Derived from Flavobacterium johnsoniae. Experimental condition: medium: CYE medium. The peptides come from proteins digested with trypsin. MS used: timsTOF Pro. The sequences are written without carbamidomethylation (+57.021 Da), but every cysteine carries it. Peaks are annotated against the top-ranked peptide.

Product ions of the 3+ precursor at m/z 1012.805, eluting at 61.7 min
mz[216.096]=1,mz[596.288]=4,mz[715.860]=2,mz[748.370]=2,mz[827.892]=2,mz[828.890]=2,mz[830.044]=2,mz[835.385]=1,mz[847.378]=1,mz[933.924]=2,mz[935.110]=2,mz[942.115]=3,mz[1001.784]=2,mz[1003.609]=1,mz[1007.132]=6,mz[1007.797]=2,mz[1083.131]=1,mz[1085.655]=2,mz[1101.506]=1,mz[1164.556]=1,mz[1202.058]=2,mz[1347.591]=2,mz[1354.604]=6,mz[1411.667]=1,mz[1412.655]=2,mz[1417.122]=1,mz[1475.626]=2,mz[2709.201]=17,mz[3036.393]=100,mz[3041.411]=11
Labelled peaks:
596.288,y5
1164.556,y10
933.924,y16²⁺
1101.506,y19²⁺ +FST
1202.058,y21²⁺ +NS
1354.604,y24²⁺ +GFT
216.096,b2 +SQ
748.370,b7
835.385,b8 +S
1417.122,b25²⁺
1007.132,precursor-NH3³⁺
3036.393,precursor
Proposed peptide: SQIGFTNSFSTGRPYNDPNQTQFMNGK 90%
Mods: none
Calculated monoisotopic mass: 3035.3832 Da
Matched intensity: 69%
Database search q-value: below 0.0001
Protein match: Outer membrane cobalamin receptor protein (SAMN05444388_102490, A0A1M5JE59)
Location: 611-637
Observed mass: 3035.393 Da
Order not fixed by the main ion series: S1-Q2, G4-T6, F9-T11, G12-D17, P18-Q22, F23-N25, G26-K27